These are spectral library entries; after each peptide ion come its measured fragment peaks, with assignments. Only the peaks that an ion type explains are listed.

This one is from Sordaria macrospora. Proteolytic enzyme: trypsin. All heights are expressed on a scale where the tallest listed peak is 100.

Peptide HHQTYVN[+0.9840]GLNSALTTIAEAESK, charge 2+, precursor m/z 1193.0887
234.145:23 y2
247.130:8 a2
266.125:9 internal-HQ
275.125:100 b2
345.176:9 y3-H2O
363.188:10 y3
385.172:41 b3-H2O
403.183:14 b3
434.224:33 y4
486.218:9 b4-H2O
504.232:11 b4
563.267:24 y5
634.305:57 y6
649.284:14 b5-H2O
667.295:24 b5
747.387:14 y7
766.362:71 b6
811.393:15 b15-NH3²⁺
848.438:24 y8
867.934:11 b16-NH3²⁺
881.390:65 b7
949.484:29 y9
1051.489:8 b9
1062.566:15 y10
1116.058:8 y21-NH3²⁺
1133.609:9 y11
1165.541:6 b10
1184.585:43 prec-NH3²⁺
1220.640:13 y12
1305.605:13 b12-H2O
1323.619:17 b12
1334.677:13 y13
1436.701:26 b13
1504.782:72 y15
1520.714:8 b14-NH3
1602.796:9 y16-NH3
1619.805:68 y16
1718.881:13 y17
1719.884:17 y17 iso1
1751.876:12 b16
1881.934:19 y18
1951.946:17 b18
1982.987:37 y19
2022.967:9 b19
2093.027:13 y20-H2O
2094.017:28 y20-NH3
2111.047:26 y20
P(correct): 99%

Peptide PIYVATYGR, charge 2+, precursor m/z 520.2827
72.081:4 imm. V
74.061:2 imm. T
86.097:21 imm. L/I
136.076:30 imm. Y
158.093:2 y1-NH3
175.119:5 y1
183.149:98 a2
211.144:42 b2
215.114:1 y2-NH3
232.141:3 y2
249.160:29 internal-IY-CO
263.139:3 internal-YV
277.154:4 internal-IY
334.177:1 internal-YVA
374.207:19 b3
378.179:4 y3-NH3
395.203:3 y3
479.219:1 y4-NH3
496.254:9 y4
567.289:36 y5
666.356:36 y6
829.419:100 y7
942.500:15 y8
P(correct): 99%

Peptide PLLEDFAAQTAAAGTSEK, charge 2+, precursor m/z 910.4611
129.102:12 y1-H2O
130.086:6 y1-NH3
147.112:9 y1
183.149:75 a2
211.144:100 b2
215.139:4 internal-LE-CO
243.133:9 internal-LE
276.155:4 y2
324.228:36 b3
358.159:10 internal-LED
363.187:16 y3
425.272:7 a4
453.271:35 b4
464.231:8 y4
521.257:34 y5
550.283:9 b5-H2O
568.298:44 b5
592.292:41 y6
663.330:33 y7
687.368:7 a6
715.364:14 b6
734.366:31 y8
758.405:5 a7
786.403:15 b7
835.417:54 y9
852.922:3 y17-H2O²⁺
857.439:7 b8
945.452:5 y10-H2O
946.444:16 y10-NH3
963.470:44 y10
1034.510:98 y11
1105.548:82 y12
1252.623:61 y13
1349.623:4 y14-H2O
1367.642:67 y14
1478.674:13 y15-H2O
1496.683:63 y15
1609.773:44 y16
P(correct): 99%

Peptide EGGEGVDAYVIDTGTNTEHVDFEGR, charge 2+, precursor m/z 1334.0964
232.140:18 y2
244.092:8 b3
343.163:3 internal-GEGV
350.136:5 internal-DAY
355.125:6 b4-H2O
361.181:5 y3
412.144:10 b5-H2O
430.153:3 b5
449.202:4 internal-VDAY
501.229:5 a6
508.251:32 y4
511.213:14 b6-H2O
529.227:5 b6
623.278:27 y5
626.242:15 b7-H2O
644.254:5 b7
697.279:21 b8-H2O
715.289:11 b8
722.349:16 y6
859.405:31 y7
860.341:19 b9-H2O
878.354:17 b9
959.413:9 b10-H2O
977.422:15 b10
988.438:7 y8
1012.466:9 y18²⁺
1089.493:17 y9
1203.538:11 y10
1304.595:10 y11
1325.083:16 prec-H2O²⁺
1325.563:7 prec-NH3²⁺
1361.604:33 y12
1462.653:73 y13
1559.660:6 y14-H2O
1560.688:8 b16-H2O
1577.679:88 y14
1690.769:100 y15
1771.807:3 y16-H2O
1789.834:51 y16
1790.793:12 b18-H2O
2023.940:3 y18
P(correct): 99%

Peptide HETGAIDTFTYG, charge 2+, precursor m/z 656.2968
110.071:8 imm. H
120.081:34 imm. F
136.076:100 imm. Y
217.081:1 internal-DT
221.128:4 internal-TF-CO
230.115:1 internal-TGA
231.113:11 internal-TF-H2O
237.123:22 internal-TY-CO
239.102:36 y2
249.097:1 b2-H2O
249.123:4 internal-TF
265.118:12 internal-TY
267.108:15 b2
340.150:6 y3
362.665:1 b7²⁺
368.156:2 b3
404.188:6 b8-H2O²⁺
413.191:6 b8²⁺
425.176:2 b4
469.212:1 y4-H2O
477.724:2 b9-H2O²⁺
496.214:20 b5
528.248:2 b10-H2O²⁺
537.245:2 b10²⁺
581.303:5 a6
609.298:26 b6
706.314:2 b7-H2O
724.326:36 b7
807.362:23 b8-H2O
825.374:30 b8
926.434:1 y9-H2O
944.437:3 y9
954.425:8 b9-H2O
972.439:11 b9
1055.477:36 b10-H2O
P(correct): 99%